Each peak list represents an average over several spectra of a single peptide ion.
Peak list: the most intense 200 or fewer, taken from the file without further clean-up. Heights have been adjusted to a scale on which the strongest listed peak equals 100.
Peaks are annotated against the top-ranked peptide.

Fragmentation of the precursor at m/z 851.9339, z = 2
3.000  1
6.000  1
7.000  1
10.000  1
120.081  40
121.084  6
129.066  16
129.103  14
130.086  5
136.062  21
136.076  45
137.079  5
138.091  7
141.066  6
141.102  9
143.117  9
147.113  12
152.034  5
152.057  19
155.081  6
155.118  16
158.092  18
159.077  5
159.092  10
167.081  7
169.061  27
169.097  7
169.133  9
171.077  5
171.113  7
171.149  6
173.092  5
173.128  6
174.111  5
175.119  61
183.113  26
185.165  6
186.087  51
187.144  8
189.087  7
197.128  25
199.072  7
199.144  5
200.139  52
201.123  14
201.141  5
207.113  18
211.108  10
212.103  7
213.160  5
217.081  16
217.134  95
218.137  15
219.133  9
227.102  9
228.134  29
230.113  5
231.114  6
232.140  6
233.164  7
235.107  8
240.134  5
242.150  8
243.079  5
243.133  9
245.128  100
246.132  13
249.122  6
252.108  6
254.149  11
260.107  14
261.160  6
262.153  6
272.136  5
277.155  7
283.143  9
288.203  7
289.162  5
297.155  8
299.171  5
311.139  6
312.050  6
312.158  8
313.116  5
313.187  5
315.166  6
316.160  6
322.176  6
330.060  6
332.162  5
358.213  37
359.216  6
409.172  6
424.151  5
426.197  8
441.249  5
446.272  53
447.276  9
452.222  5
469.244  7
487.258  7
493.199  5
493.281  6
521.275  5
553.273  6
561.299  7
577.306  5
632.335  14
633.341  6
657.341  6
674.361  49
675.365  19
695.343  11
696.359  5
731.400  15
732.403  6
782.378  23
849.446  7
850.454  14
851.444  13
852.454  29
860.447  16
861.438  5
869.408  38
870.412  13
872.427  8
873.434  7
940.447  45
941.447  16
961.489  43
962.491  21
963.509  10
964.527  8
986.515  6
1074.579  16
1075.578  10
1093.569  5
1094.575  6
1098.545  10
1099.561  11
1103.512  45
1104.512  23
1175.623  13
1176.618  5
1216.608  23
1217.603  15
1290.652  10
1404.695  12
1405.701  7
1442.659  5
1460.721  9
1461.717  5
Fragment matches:
- y1, 175.119
- y2, 288.203
- y4, 446.272
- y5, 561.299
- y6, 632.335
- y7, 731.400
- y8, 860.447
- y9, 961.489
- y10, 1074.579
- y11, 1175.623
- y12, 1290.652
- y13, 1404.695
- b2, 186.087
- b3, 299.171
- b2-NH3, 169.061
- a2, 158.092
- y4 M+1, 447.276
- y6 M+1, 633.341
- y7 M+1, 732.403
- y8 M+1, 861.438
- y9 M+1, 962.491
- y9 M+2, 963.509
- y9 M+3, 964.527
- y10 M+1, 1075.578
- y11 M+1, 1176.618
- y13 M+1, 1405.701
Best candidate: GQLNDTLTEVADGTLR (0.99)
Calculated monoisotopic mass: 1701.8533 Da
Matched intensity: 22%
Bonds covered: 13 of 15
Source protein: NADPH:quinone oxidoreductase MdaB (mdaB, P0AEY5)
Taxon: Escherichia coli
Order not fixed by the main ion series: G1-Q2, G13-T14

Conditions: Sampled organism(s): Escherichia coli. The technique used to fragment the peptides was HCD.